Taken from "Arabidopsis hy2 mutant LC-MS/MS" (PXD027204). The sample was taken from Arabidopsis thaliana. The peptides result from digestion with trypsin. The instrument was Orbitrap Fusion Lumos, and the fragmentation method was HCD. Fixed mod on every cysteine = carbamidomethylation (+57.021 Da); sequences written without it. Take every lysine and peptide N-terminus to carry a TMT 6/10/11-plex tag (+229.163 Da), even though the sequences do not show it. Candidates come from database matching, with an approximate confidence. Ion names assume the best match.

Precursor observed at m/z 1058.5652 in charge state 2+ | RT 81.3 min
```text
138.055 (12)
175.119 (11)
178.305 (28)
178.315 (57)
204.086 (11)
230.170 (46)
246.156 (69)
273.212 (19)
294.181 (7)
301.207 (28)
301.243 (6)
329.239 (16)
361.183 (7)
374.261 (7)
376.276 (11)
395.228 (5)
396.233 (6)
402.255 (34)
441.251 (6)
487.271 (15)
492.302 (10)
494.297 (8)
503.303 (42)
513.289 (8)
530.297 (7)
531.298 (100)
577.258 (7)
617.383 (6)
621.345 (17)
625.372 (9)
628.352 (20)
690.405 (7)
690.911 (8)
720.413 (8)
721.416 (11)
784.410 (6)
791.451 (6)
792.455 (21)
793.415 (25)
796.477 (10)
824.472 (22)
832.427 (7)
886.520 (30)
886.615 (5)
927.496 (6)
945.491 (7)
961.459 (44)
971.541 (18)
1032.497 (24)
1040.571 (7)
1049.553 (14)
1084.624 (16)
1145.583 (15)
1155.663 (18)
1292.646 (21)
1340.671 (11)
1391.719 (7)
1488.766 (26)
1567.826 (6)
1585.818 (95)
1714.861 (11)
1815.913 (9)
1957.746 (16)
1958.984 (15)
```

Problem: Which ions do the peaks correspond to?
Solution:
- y(1) +R, 175.119
- y(2) +A, 246.156
- y(3) +D, 361.183
- y(5) +SE, 577.258
- y(9), 961.459
- y(10) +A, 1032.497
- y(11) +L, 1145.583
- y(12) +F, 1292.646
- y(13) +V, 1391.719
- y(14) +P, 1488.766
- y(15) +P, 1585.818
- y(15)(2+), 793.415
- y(16) +E, 1714.861
- y(17) +T, 1815.913
- b(1) +A, 301.207
- b(2) +T, 402.255
- b(3) +E, 531.298
- b(4) +P, 628.352
- b(6) +PV, 824.472
- b(7) +F, 971.541
- b(8) +L, 1084.624
- b(9) +A, 1155.663
- y(15)-H2O(2+), 784.410
- b(3)-H2O, 513.289
- a(1), 273.212
- a(2), 374.261
- a(3), 503.303
- a(6), 796.477
- parent-H2O(2+), 1049.553
- PPV internal, 294.181
- PPVF internal, 441.251
- PPVFLA internal, 625.372
- tag ion, 230.170

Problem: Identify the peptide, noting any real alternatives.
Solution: ATEPPVFLAPSSISEDAR
Confidence in the match: 0.99

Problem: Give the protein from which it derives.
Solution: M phase phosphoprotein 10 (MPP10, Q9FJY5), residues 17 to 34 (shared; other genes: 4).